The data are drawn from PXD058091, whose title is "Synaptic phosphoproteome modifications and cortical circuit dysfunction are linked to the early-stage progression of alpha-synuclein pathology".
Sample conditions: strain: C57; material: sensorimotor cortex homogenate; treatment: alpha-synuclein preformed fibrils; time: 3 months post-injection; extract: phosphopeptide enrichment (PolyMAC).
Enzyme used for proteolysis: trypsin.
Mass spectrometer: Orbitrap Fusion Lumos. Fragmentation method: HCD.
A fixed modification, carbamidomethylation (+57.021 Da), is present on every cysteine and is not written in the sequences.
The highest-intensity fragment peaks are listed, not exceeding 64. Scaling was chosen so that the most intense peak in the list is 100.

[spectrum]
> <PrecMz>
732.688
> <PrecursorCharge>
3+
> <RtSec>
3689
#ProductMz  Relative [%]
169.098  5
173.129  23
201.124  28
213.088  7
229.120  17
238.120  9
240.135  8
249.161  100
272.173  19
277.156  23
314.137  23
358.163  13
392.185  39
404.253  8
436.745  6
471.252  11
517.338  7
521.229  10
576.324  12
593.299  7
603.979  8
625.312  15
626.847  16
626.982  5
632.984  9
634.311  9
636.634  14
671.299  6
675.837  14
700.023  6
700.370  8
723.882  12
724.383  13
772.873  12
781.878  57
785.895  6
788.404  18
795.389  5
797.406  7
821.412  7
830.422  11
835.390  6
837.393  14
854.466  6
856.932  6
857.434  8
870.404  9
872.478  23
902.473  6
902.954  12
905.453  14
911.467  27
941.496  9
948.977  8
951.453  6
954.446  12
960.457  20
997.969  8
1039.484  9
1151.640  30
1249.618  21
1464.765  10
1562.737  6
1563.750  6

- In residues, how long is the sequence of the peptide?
  18 amino acid residues.

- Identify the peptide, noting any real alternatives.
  {"YIDLEPDTPLS[+79.9663]PEELKEK": "99%"}

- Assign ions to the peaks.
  {"a2": 249.16, "y13++": 781.88, "b3": 392.19, "y10-H3PO4": 1151.64, "int ID-CO": 201.12, "y16-H3PO4++": 911.47, "b2": 277.16, "int PDT": 314.14, "y7": 872.48, "y10": 1249.62, "y16++": 960.46, "int ID": 229.12, "y11-H3PO4++": 626.85, "y10++": 625.31, "y14-H2O++": 837.39, "y11++": 675.84, "int DLE": 358.16, "y10-H3PO4++": 576.32, "y13-H2O++": 772.87, "y8-H3PO4++": 471.25, "y13-H3PO4": 1464.77, "b5": 634.31, "y8-H3PO4": 941.50, "y8": 1039.48, "y3": 404.25, "int PD": 213.09, "y14-H3PO4++": 797.41, "y4": 517.34, "y13 13C": 1563.75, "y7++": 436.75, "y16-H2O++": 951.45, "y7-H2O": 854.47, "y13": 1562.74}

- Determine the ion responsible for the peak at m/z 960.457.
  You are looking at y16++ at m/z 960.457, which corresponds to the last 16 residues (DLEPDTPLSPEELKEK), charge 2+.

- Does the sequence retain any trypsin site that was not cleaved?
  Count: 1. Location: after K16.

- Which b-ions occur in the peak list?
  b2, b3 and b5.